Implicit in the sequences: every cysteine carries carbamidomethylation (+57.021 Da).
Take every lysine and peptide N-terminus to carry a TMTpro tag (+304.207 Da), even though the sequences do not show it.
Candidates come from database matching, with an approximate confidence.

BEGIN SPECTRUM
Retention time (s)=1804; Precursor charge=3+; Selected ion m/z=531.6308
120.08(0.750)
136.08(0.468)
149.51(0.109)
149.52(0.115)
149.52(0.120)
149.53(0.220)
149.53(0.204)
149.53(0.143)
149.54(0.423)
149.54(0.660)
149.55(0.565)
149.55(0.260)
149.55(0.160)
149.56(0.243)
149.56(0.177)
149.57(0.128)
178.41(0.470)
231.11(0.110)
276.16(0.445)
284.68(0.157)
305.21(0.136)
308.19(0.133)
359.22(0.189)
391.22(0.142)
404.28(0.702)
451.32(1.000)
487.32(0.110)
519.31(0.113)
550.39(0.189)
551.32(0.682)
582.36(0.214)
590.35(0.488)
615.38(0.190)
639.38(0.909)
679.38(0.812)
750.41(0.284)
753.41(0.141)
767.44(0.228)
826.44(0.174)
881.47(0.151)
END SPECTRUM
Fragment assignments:
m/z 451.32: y1
m/z 582.36: y2
m/z 639.38: y3
m/z 767.44: y4
m/z 404.28: b1
m/z 551.32: b2
m/z 679.38: b3
m/z 826.44: b4
m/z 750.41: y4-NH3
m/z 487.32: b2-CH4SO
m/z 615.38: b3-CH4SO
m/z 120.08: imm(F)
m/z 305.21: whole tag
Sequence: VM[+15.9949]QFQGMK (99%)
Molecular formula: C58[13C]14H119N13[15N]4O18S2
Mass error: -0.4 ppm
Intensity explained: 48%
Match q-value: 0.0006
Protein match: Legumain (LGMN, Q99538)
Position in protein: 280-287
Protein's organism: Homo sapiens
Residues the ladder does not order: none

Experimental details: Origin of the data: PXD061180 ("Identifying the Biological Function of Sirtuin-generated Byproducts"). The biological material was derived from Homo sapiens. Sample details: strain: HCT116; material: cell lysate; extract: soluble fraction after 48-58 °C heat gradient; multiplexed treatments: water control, O-acetyl-ADP-ribose, ADP-ribose, nicotinamide, NAD, AMP (1 mM each). The peptides come from proteins digested with trypsin. MS/MS on Orbitrap Fusion Lumos, fragmentation by HCD.